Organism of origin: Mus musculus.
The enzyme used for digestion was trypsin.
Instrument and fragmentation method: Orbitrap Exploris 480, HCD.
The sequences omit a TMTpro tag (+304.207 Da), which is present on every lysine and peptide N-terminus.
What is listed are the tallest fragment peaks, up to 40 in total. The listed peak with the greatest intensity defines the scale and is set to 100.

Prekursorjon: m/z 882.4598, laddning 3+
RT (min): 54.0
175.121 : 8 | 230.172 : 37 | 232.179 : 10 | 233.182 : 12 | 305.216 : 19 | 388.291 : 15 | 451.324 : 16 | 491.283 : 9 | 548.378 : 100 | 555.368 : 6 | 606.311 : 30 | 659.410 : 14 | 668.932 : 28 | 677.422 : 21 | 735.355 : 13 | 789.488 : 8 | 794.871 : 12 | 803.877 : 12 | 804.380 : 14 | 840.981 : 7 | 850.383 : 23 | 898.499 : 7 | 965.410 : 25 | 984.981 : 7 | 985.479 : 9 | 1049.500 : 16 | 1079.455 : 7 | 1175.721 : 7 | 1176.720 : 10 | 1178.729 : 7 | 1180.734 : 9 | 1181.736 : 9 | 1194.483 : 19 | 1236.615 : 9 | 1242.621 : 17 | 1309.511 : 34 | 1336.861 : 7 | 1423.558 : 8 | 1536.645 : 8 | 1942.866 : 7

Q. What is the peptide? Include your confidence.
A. GEDEDDNDDGGLKEPK
Certainty: 99%
Next best: nothing close

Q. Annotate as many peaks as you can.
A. y1 +K 451.324 | y2 +P 548.378 | y3 +E 677.422 | y4²⁺ +K 555.368 | y7 +GGL 1336.861 | y7²⁺ 668.932 | y10²⁺ +NDD 840.981 | y11²⁺ +D 898.499 | b2 +GE 491.283 | b3 +D 606.311 | b4 +E 735.355 | b5 +D 850.383 | b6 +D 965.410 | b7 +N 1079.455 | b8 +D 1194.483 | b9 +D 1309.511 | b11 +GG 1423.558 | b12 +L 1536.645 | b13²⁺ +K 984.981 | b14²⁺ +E 1049.500 | y3-H2O 659.410 | tag ion 305.216 | b13²⁺ isotope 985.479

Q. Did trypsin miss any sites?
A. Count: 1. Location: after K13.

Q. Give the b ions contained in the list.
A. b2, b3, b4, b5, b6, b7, b8, b9, b11, b12, b13 and b14.

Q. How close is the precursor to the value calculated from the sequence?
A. Against the calculated m/z of 882.4501, the error is +11.0 ppm.

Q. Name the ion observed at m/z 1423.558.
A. The ion b11 accounts for m/z 1423.558: the first 11 residues (GEDEDDNDDGG), charge 1+.